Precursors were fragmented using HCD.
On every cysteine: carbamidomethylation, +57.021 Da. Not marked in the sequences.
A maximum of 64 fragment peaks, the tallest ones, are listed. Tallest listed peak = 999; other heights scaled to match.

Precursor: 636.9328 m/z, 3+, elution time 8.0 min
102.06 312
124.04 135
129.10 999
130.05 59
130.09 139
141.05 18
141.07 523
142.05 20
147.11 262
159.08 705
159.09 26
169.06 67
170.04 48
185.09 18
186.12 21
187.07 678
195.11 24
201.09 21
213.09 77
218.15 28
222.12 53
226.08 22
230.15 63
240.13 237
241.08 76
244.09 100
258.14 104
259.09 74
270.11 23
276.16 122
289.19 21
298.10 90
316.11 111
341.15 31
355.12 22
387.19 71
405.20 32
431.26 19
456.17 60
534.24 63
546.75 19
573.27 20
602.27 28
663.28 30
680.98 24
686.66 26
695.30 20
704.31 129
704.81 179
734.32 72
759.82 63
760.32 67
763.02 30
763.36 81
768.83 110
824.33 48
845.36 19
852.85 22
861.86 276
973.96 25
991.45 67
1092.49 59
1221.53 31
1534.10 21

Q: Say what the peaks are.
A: immonium E 102.06; y1-H2O+ 129.10; y1-NH3+ 130.09; y1+ 147.11; a2+ 159.08; b2-H2O+ 169.06; b2+ 187.07; internal EA 201.09; b3-H2O+ 226.08; internal TK 230.15; internal EE-H2O 241.08; b3+ 244.09; y2-H2O+ 258.14; internal EE 259.09; y2+ 276.16; internal EGE-H2O 298.10; internal EGE 316.11; b4-H2O+ 355.12; y3-H2O+ 387.19; y3+ 405.20; y4+ 534.24; y9++ 546.75; y10-H2O++ 602.27; y5+ 663.28; y12-H2O++ 695.30; y12++ 704.31; y12++ 13C 704.81; y6+ 734.32; y13-H2O++ 759.82; y13-NH3++ 760.32; y13++ 768.83; y7-H2O+ 845.36; y15-H2O++ 852.85; y15++ 861.86; y8+ 991.45; y10+ 1221.53

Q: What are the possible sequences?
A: GEGEEGEETKEAEEEEK, 0.99

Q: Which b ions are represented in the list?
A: b2 and b3.